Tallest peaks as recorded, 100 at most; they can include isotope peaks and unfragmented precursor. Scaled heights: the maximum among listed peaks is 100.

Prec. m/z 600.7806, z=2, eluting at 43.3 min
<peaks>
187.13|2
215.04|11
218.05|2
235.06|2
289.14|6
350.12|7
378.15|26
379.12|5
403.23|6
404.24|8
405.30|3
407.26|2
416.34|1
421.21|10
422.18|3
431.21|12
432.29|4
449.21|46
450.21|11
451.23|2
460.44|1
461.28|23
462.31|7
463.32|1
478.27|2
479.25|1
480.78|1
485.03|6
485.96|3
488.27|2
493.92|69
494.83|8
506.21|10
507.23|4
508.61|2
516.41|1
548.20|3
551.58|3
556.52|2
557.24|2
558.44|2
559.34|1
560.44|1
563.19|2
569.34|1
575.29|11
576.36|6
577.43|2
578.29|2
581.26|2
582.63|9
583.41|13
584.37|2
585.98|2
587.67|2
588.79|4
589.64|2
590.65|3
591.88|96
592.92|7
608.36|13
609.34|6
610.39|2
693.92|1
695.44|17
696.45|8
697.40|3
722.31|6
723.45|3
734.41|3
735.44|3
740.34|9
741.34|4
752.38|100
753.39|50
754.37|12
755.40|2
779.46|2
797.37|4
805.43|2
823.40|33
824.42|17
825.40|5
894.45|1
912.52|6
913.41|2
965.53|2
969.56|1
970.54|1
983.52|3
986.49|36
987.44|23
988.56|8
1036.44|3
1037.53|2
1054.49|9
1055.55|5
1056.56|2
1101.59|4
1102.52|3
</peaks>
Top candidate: VDYAGSFGDAAK
Match confidence: 0.99
Modifications: none
Chemical formula: C53H77N13O19
Monoisotopic mass: 1199.5459 Da
Mass error: +0.6 ppm
Matched intensity: 81%
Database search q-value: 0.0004
Ions assigned: 752.38 (y(8)); 591.88 (prec-H2O^2+); 493.92 (y(10)^2+); 753.39 (y(8) isotope); 449.21 (b(4)); 986.49 (y(10)); 823.40 (y(9)); 378.15 (b(3)); 461.28 (y(5)); 987.44 (y(10) isotope); 695.44 (y(7)); 824.42 (y(9) isotope); 608.36 (y(6)); 431.21 (b(4)-H2O); 450.21 (b(4) isotope); 575.29 (b(6)-H2O); 215.04 (b(2)); 506.21 (b(5)); 421.21 (a(4)); 740.34 (b(7)); 1054.49 (b(11)); 696.45 (y(7) isotope); 404.24 (y(4)); 462.31 (y(5) isotope); 350.12 (a(3)); 609.34 (y(6) isotope); 289.14 (y(3)); 912.52 (b(9)); 722.31 (b(7)-H2O); 379.12 (b(3) isotope); 1055.55 (b(11) isotope); 797.37 (b(8)); 741.34 (b(7) isotope); 1101.59 (y(11)); 432.29 (b(4)-H2O isotope); 507.23 (b(5) isotope); 983.52 (b(10)); 1036.44 (b(11)-H2O); 723.45 (b(7)-H2O isotope); 734.41 (y(8)-H2O); 405.30 (y(4) isotope); 913.41 (b(9) isotope); 478.27 (a(5)); 218.05 (y(2)); 1037.53 (b(11)-H2O isotope)

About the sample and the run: The study covers Streptococcus agalactiae FSL S3-026 and Streptococcus dysgalactiae subsp. equisimilis SK1249. The proteins had been digested by trypsin. Fragments were measured at unit resolution, so match them within 0.5 m/z.